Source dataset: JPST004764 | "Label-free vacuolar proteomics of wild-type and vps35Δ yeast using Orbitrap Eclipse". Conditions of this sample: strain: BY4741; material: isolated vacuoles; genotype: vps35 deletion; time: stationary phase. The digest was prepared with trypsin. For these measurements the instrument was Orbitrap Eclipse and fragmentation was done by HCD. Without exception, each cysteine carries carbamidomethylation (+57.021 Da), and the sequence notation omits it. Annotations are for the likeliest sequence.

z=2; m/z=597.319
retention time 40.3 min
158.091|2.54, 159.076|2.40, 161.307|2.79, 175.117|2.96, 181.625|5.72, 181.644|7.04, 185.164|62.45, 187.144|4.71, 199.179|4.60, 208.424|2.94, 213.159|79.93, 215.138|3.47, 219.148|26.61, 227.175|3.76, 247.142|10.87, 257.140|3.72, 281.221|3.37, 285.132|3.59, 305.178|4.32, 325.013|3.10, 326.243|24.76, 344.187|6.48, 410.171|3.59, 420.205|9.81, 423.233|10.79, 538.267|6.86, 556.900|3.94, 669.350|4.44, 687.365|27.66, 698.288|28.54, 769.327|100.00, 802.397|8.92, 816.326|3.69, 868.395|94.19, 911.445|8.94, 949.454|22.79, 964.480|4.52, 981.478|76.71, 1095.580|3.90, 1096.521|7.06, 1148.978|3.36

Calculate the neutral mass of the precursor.
The neutral mass is 1192.623 Da, from (m/z − 1.00728) × 2.

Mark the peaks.
y1-NH3+	158.091
y1+	175.117
a2+	185.164
internal-LI-CO	199.179
b2+	213.159
internal-LI	227.175
b3+	326.243
y3+	423.233
y5+	698.288
y6+	769.327
y7+	868.395
y8+	981.478

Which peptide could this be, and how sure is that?
VLIVACDTFR, probability 99%

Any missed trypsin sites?
No site was missed.

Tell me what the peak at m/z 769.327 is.
m/z 769.327 = y6+; the last 6 residues (ACDTFR), charge 1+.

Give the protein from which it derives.
Signal recognition particle receptor subunit alpha homolog (SRP101, P32916), residues 428 to 437.